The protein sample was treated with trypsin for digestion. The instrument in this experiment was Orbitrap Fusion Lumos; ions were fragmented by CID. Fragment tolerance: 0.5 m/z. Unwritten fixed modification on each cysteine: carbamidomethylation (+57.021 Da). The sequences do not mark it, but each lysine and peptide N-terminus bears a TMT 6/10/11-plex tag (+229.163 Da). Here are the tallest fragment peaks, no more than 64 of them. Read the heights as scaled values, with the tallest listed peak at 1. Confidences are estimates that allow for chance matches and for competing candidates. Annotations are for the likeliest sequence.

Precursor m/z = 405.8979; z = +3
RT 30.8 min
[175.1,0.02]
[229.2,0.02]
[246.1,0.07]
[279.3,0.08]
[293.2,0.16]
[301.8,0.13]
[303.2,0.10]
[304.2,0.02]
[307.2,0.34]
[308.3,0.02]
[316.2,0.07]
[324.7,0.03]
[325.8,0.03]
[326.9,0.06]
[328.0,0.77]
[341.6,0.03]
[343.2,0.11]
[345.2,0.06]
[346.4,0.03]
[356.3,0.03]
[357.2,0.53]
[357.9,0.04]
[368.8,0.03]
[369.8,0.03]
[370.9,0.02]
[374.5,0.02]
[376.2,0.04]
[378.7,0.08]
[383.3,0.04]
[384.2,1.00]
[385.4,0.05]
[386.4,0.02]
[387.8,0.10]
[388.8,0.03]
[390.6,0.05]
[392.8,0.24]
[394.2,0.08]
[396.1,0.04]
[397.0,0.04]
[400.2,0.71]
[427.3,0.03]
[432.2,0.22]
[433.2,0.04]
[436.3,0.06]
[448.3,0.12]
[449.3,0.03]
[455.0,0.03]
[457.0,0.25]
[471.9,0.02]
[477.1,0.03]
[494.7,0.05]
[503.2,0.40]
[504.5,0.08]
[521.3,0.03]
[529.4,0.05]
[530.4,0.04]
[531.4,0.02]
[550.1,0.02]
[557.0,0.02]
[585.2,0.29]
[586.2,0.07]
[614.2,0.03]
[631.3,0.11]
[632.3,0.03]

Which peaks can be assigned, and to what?
175.1  y1 +R
246.1  y2 +A
345.2  y3 +V
432.2  y4 +S
503.2  y5 +A
631.3  y6 +Q
316.2  y6 2+
448.3  b2 +FA
585.2  b3 +H
293.2  b3 2+
357.2  b4 2+ +Q
392.8  b5 2+ +A
400.2  precursor-H2O 3+
433.2  y4 13C
449.3  b2 13C
586.2  b3 13C
632.3  y6 13C

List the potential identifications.
FAHQASVAR
ID confidence: 99%

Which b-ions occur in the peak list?
b2, b3, b4 and b5.